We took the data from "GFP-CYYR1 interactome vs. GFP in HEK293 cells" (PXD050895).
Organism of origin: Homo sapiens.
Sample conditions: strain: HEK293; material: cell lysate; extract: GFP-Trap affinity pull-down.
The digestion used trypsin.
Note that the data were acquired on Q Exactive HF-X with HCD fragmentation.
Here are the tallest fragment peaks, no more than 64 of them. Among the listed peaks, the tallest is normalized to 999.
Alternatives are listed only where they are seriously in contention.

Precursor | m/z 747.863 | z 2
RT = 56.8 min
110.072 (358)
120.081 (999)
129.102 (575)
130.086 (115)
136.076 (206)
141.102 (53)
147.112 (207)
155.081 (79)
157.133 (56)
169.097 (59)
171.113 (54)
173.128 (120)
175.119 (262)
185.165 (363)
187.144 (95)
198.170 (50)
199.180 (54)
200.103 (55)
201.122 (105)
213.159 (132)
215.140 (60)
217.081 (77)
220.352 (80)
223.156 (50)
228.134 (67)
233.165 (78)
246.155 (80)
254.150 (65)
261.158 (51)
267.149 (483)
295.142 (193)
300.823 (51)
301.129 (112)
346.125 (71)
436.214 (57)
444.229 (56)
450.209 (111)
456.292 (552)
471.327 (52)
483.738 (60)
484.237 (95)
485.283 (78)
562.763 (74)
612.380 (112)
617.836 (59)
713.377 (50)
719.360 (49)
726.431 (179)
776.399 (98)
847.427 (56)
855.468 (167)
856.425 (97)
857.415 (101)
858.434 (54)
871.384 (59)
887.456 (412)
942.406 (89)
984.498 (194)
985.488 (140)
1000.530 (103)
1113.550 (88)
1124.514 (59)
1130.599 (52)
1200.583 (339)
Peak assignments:
  175.12 y1
  246.16 y2
  456.29 y4
  612.38 y6
  726.43 y7
  855.47 y8
  984.50 y9
  1113.55 y10
  1200.58 y11
  295.14 b2
  484.24 y9-NH3++
  267.15 a2
  217.08 internal SE
  254.15 internal GVP
  346.13 internal SEE
  120.08 Imm-F
Proposed sequence: FFSEEENGVPIAR, 0.99
Modifications: none
Elemental formula: C67H99N17O22
Theoretical neutral mass: 1493.7151 Da
Explained intensity: 43%
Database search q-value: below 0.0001
Protein match: Tubulin delta chain (TUBD1, Q9UJT1)
Protein positions: 50-62
Organism: Homo sapiens
Neutral mass: 1493.711 Da
Stretches of unproven order: G8-V9, P10-I11